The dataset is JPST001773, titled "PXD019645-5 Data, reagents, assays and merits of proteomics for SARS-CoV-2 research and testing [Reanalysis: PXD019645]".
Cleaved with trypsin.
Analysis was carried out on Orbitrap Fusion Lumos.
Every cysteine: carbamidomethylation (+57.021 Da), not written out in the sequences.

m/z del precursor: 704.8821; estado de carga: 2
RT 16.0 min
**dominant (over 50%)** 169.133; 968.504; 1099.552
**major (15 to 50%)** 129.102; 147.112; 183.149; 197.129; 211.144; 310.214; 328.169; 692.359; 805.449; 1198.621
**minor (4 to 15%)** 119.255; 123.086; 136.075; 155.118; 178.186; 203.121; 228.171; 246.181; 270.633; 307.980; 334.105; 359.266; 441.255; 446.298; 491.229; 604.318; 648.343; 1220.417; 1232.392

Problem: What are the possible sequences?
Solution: LPVMYLMDSIVK
How sure: 0.99

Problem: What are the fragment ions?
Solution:
129.102,y(1)-H2O+
136.075,immonium Y
147.112,y(1)+
169.133,int. PV-CO
183.149,a(2)+
197.129,int. PV
211.144,b(2)+
228.171,y(2)-H2O+
246.181,y(2)+
310.214,b(3)+
328.169,int. PVM
334.105,int. MDS
359.266,y(3)+
441.255,b(4)+
446.298,y(4)+
491.229,int. PVMY
604.318,b(5)+
648.343,y(11)++
692.359,y(6)+
805.449,y(7)+
968.504,y(8)+
1099.552,y(9)+
1198.621,y(10)+

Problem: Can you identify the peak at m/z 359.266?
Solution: The peak at m/z 359.266 comes from y(3)+, that is, the last 3 residues (IVK), charge 1+.

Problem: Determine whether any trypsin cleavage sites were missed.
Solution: Missed cleavages: none.